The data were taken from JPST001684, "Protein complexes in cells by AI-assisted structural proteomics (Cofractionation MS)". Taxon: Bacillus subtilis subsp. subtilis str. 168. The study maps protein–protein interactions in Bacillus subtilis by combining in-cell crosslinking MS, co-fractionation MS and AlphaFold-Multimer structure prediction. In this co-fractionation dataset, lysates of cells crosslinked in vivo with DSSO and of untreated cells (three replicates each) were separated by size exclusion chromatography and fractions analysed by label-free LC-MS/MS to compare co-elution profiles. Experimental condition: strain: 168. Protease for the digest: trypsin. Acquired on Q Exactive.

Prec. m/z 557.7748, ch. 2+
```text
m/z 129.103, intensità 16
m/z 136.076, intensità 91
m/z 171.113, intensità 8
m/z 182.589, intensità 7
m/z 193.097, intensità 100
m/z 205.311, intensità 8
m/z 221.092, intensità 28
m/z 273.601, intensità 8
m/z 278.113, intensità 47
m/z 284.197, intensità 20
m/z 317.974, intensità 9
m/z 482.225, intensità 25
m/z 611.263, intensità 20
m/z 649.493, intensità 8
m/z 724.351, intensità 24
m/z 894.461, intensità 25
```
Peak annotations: 482.225 (y4), 611.263 (y5 +E), 724.351 (y6 +I), 894.461 (y8 +GL), 221.092 (b2 +GY), 278.113 (b3 +G), 129.103 (y1-H2O), 193.097 (a2), 171.113 (int(GL)), 284.197 (int(GLI)), 136.076 (imm Y)
Matches:
- GYGLIEGYDK [0.99]
Mods: none | Molecular formula: C51H75N11O17 | Calculated monoisotopic mass: 1113.5342 Da | Precursor error: +0.7 ppm | Intensity explained: 91% | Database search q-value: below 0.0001 | Source protein: Cell shape-determining protein MreC (mreC, Q01466) | Observed mass: 1113.535 Da | Order taken from the database: G1-Y2, G7-K10